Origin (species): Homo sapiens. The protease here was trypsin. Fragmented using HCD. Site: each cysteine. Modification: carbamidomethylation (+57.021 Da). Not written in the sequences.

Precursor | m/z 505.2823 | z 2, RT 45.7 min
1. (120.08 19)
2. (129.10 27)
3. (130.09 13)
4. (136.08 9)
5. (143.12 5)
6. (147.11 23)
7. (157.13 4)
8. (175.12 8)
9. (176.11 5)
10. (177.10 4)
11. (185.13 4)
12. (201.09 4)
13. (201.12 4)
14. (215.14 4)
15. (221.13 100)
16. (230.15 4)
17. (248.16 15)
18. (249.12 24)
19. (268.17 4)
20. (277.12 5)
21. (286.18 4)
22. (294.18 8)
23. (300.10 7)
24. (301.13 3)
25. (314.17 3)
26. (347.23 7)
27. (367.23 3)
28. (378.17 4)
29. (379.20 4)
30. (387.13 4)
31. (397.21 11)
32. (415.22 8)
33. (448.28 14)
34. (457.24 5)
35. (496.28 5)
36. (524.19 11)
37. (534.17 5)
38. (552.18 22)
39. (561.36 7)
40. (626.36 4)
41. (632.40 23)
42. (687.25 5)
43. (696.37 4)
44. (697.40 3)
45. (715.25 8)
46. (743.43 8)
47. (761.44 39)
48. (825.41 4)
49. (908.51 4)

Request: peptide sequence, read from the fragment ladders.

At charge 2+, a precursor m/z of 505.2823 gives a neutral mass of 1008.550 Da.

y-ion ladder, read starting at the C-terminus, from H2O plus a proton (19.018):
y1 147.11: +128.09 = K
y2 248.16: +101.05 = T
y3 347.23: +99.07 = V
y4 448.28: +101.05 = T
y5 561.36: +113.08 = L/I
y6 632.40: +71.04 = A
y7 761.44: +129.04 = tentatively E
y8 908.51: +147.07 = F
Whole peptide (MH+) minus the last y ion: 101.05 = T

b series, N-terminal residue first, counted from a proton (1.007):
b2 249.12: +248.11 = a gap that could be F + T
b3 378.17: +129.05 = tentatively E

From these steps alone: TF[129.05]ALTVTK. Leu and Ile weigh the same, so both are written L.

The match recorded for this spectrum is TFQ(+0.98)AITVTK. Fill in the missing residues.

129.05 = Q(+0.98) (calculated 129.043)
The whole peptide comes to 1008.549 Da, against 1008.550 measured.

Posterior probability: 99%
Matched peaks:
120.08  imm F
129.10  y(1)-H2O
130.09  y(1)-NH3
147.11  y(1)
157.13  internal-AI-CO
185.13  internal-AI
201.09  internal-Q(+0.98)A
201.12  internal-TV
215.14  internal-IT
221.13  a(2)
230.15  y(2)-H2O
248.16  y(2)
249.12  b(2)
268.17  internal-AIT-H2O
277.12  internal-FQ(+0.98)
286.18  internal-AIT
314.17  internal-Q(+0.98)AI
347.23  y(3)
378.17  b(3)
415.22  internal-Q(+0.98)AIT
448.28  y(4)
496.28  precursor-H2O++
561.36  y(5)
632.40  y(6)
743.43  y(7)-H2O
761.44  y(7)
908.51  y(8)